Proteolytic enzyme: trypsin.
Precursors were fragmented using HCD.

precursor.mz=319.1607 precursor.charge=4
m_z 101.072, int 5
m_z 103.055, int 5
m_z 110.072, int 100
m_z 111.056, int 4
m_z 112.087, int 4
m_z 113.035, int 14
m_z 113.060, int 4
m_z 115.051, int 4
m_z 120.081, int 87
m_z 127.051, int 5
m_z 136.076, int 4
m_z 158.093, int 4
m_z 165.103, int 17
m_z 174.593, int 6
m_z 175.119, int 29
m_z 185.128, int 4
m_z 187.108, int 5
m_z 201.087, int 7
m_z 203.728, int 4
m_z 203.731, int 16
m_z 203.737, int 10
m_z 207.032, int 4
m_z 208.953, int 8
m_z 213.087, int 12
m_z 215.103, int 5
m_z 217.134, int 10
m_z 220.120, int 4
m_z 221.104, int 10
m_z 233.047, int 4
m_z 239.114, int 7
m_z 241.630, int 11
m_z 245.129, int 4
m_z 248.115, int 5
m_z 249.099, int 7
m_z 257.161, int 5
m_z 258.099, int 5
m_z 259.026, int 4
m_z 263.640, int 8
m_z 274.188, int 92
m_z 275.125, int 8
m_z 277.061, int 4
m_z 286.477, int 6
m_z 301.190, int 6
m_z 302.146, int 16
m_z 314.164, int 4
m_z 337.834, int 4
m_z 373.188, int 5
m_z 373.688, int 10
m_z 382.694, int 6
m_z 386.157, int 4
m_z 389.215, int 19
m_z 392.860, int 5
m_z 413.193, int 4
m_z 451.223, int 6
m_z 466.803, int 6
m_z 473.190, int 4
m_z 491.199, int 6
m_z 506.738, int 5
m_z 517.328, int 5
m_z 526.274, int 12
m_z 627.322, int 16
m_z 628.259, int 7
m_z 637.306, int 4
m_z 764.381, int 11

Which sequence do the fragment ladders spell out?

The precursor at m/z 319.1607, charge 4+, has a neutral mass of 1272.614 Da.

y series, C-terminal residue first, counted from water plus a proton (19.018):
y1 175.119: +156.101 = R
y2 274.188: +99.069 = V
y3 389.215: +115.027 = D
y4 526.274: +137.059 = H
y5 627.322: +101.048 = T
y6 764.381: +137.059 = H
The gap from the last y ion to the whole peptide (MH+) is 509.24, which corresponds to a gap that this step does not resolve

The b series goes from the N-terminus, and its starting value is a proton (1.007):
b2 245.129: +244.122 = a gap consistent with F + P, or L/I + M
b3 373.188: +128.059 = Q

Given the precursor mass, the b ion at 373.188 and the y ion at 764.381 break bonds that are 137.06 apart: H

What the steps support is (244.122 Da)QHHTHDVR; they leave the rest open.

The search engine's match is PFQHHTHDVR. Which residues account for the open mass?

The gap of 244.122 is PF, calculated 244.121.
Total: 1272.611 Da calculated, 1272.614 Da from the precursor.

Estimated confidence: 99%
Annotated peaks:
| m/z | ion |
|---|---|
| 110.072 | immonium H |
| 274.188 | y(2) |
| 120.081 | immonium F |
| 175.119 | y(1) |
| 389.215 | y(3) |
| 627.322 | y(5) |
| 526.274 | y(4) |
| 764.381 | y(6) |
| 217.134 | a(2) |
| 373.688 | y(6)-H2O^2 |
| 221.104 | int(HT-H2O) |
| 263.640 | y(4)^2 |
| 275.125 | int(HH) |
| 239.114 | int(HT) |
| 491.199 | int(HTHD) |
| 382.694 | y(6)^2 |
| 451.223 | y(7)^2 |
| 187.108 | int(DV-CO) |
| 215.103 | int(DV) |
| 392.860 | y(9)^3 |
| 257.161 | y(2)-NH3 |
| 101.072 | immonium Q |
| 506.738 | y(8)-NH3^2 |
| 373.188 | b(3) |
| 158.093 | y(1)-NH3 |
| 413.193 | int(FQH) |
| 245.129 | b(2) |
| 314.164 | y(5)^2 |
| 112.087 | immonium R-NH3 |